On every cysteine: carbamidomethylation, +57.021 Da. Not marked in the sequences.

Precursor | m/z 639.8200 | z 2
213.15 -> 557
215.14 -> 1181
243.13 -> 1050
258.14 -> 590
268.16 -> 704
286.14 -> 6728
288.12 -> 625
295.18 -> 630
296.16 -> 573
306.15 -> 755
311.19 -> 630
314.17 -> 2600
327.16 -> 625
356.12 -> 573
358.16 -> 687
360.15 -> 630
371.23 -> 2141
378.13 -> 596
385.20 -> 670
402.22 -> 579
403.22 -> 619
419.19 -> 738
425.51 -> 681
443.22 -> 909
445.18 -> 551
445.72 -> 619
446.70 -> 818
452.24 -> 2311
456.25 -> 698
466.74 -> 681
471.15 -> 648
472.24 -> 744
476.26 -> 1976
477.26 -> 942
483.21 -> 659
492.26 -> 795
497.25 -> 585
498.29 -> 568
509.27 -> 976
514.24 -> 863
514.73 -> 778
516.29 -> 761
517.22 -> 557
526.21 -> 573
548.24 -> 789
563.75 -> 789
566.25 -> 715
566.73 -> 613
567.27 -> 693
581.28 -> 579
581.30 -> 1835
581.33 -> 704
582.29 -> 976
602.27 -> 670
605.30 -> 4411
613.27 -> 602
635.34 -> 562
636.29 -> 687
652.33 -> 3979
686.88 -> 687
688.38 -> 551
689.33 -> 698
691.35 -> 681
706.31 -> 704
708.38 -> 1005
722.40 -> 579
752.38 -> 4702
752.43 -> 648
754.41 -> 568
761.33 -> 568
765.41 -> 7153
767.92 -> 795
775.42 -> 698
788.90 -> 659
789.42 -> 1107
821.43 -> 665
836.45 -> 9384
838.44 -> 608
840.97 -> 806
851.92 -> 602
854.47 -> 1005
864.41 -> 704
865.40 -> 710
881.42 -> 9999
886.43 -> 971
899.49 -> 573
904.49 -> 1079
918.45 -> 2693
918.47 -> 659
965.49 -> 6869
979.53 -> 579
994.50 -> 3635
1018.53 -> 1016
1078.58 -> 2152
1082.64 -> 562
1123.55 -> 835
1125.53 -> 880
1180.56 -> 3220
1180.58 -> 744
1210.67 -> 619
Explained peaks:
y8 836.45
y7 765.41
y9 965.49
y6 652.33
b3 314.17
y4 452.24
y10 1078.58
y5 581.30
b4 443.22
b5 514.24
internal AES 288.12
b3-H2O 296.16
Sequences that fit:
1) EAIEAIAESAFK: 90%
Theoretical neutral mass: 1277.6503 Da | Mass error: -19.4 ppm | Intensity explained: 29% | Cleavages seen: 7 of 11 | Organism: Mus musculus | Observed mass: 1277.625 Da | Residues the ladder does not order: E1-A2, S9-K12

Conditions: The sample under study is from Mus musculus. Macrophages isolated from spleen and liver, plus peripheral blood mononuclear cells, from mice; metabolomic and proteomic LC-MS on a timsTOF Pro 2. Sample conditions: material: spleen macrophages; health: beta-thalassemia; genotype: Hbbth3/+ (heterozygous beta1/beta2 globin deletion). Proteolysis was carried out with trypsin. The data come from timsTOF Pro 2.